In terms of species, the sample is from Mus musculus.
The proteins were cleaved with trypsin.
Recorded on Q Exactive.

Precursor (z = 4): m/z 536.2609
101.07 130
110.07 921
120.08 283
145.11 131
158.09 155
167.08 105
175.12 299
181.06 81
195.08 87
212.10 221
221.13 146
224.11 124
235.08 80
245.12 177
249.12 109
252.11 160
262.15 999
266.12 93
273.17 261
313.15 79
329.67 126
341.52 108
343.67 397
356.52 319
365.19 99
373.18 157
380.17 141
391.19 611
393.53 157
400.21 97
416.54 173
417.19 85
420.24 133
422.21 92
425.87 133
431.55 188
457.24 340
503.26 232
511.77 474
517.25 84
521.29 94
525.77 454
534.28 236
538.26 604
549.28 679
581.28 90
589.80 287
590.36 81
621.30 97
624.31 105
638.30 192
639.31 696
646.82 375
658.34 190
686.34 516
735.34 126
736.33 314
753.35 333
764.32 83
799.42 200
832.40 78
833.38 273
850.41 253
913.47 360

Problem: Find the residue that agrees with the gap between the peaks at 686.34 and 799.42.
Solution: Gap 113.08: leucine or isoleucine (L/I), residue mass 113.08.

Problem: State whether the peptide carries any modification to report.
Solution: Yes, list an iTRAQ 4-plex tag on the N-terminus.

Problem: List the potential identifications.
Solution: (itraq4)-QFEHLNHQNPNTFESR
Est. probability: 99%
Other candidates: none

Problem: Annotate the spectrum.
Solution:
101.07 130 Q immonium
110.07 921 H immonium
120.08 283 F immonium
145.11 131 tag ion
158.09 155 y1-NH3
167.08 105 ?
175.12 299 y1
181.06 81 ?
195.08 87 ?
212.10 221 internal NP
221.13 146 internal TF-CO
224.11 124 internal NH-CO
235.08 80 ?
245.12 177 y2-NH3
249.12 109 internal TF
252.11 160 internal NH
262.15 999 y2
266.12 93 internal HQ
273.17 261 b1
313.15 79 internal PNT
329.67 126 ?
341.52 108 ?
343.67 397 b4++
356.52 319 ?
365.19 99 internal HLN
373.18 157 y3-H2O
380.17 141 internal NHQ
391.19 611 y3
393.53 157 b8+++
400.21 97 b5++
416.54 173 ?
417.19 85 y7-NH3++
420.24 133 b2
422.21 92 ?
425.87 133 ?
431.55 188 b9+++
457.24 340 b6++
503.26 232 ?
511.77 474 ?
517.25 84 b7-NH3++
521.29 94 a3
525.77 454 b7++
534.28 236 ?
538.26 604 y4
549.28 679 b3
581.28 90 b8-NH3++
589.80 287 b8++
590.36 81 ?
621.30 97 y5-H2O
624.31 105 ?
638.30 192 b9-NH3++
639.31 696 y5
646.82 375 b9++
658.34 190 a4
686.34 516 b4
735.34 126 y6-H2O
736.33 314 y6-NH3
753.35 333 y6
764.32 83 ?
799.42 200 b5
832.40 78 y7-H2O
833.38 273 y7-NH3
850.41 253 y7
913.47 360 b6